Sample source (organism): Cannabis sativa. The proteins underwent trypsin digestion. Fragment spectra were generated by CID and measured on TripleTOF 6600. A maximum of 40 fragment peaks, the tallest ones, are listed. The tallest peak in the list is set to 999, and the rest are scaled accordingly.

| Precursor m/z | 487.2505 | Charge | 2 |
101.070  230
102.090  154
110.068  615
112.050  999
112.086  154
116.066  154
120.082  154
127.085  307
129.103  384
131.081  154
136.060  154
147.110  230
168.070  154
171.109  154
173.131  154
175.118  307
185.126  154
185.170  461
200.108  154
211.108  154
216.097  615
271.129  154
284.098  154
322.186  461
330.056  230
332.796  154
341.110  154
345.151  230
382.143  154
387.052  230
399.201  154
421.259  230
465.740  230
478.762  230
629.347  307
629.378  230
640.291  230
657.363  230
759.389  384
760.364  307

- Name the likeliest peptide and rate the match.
  SQEAHVFR [98%]

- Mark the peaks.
  175.118 is y1; 322.186 is y2; 421.259 is y3; 629.347 is y5; 216.097 is b2; 101.070 is Q immonium; 112.086 is R-17 immonium; 120.082 is F immonium

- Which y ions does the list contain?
  y1, y2, y3 and y5.